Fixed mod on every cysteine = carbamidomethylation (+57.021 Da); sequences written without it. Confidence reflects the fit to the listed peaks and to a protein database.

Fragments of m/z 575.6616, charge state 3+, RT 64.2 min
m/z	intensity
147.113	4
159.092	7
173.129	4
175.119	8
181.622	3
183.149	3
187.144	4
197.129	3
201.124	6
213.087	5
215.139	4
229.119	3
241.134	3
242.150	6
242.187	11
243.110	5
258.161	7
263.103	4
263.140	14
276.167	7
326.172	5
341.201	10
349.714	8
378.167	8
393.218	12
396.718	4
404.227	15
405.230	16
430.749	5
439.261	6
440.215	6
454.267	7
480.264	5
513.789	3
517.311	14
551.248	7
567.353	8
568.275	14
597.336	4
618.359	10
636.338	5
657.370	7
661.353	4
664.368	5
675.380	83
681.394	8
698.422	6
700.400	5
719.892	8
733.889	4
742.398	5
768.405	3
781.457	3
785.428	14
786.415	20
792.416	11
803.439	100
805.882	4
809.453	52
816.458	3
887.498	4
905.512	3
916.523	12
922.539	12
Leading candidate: KLPDLNQIQGTLQTR - 99%
Modifications: none | Theoretical neutral mass: 1723.9581 Da | Error: +2.8 ppm | Cleavages seen: 12 of 14 | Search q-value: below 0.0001 | Precursor neutral mass: 1723.963 Da
Fragment ions:
175.119 → y1
276.167 → y2
404.227 → y3
517.311 → y4
618.359 → y5
675.380 → y6
803.439 → y7
916.523 → y8
742.398 → y13(2+)
242.187 → b2
454.267 → b4
567.353 → b5
681.394 → b6
341.201 → b6(2+)
809.453 → b7
405.230 → b7(2+)
922.539 → b8
657.370 → y6-H2O
785.428 → y7-H2O
786.415 → y7-NH3
393.218 → y7-H2O(2+)
513.789 → y9-H2O(2+)
733.889 → y13-NH3(2+)
664.368 → b6-NH3
396.718 → b7-NH3(2+)
905.512 → b8-NH3
781.457 → a7
187.144 → int TL-CO
197.129 → int TL-H2O
201.124 → int DL-CO
213.087 → int PD
215.139 → int TL
229.119 → int DL
242.150 → int QI
243.110 → int NQ
326.172 → int LPD
440.215 → int PDLN
568.275 → int PDLNQ

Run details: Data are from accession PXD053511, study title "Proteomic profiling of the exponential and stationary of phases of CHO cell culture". The biological source of the sample is Cricetulus griseus. The sample: strain: CHO-K1GS (non-antibody producing); material: cell pellet; medium: CD FortiCHO with 4 mM L-glutamine; treatment: cycloheximide before harvest; dose: 100 µg/ml for 5 min; time: 96 h (exponential phase). The protease here was trypsin. Instrument used: Orbitrap Eclipse. Fragmentation used: HCD.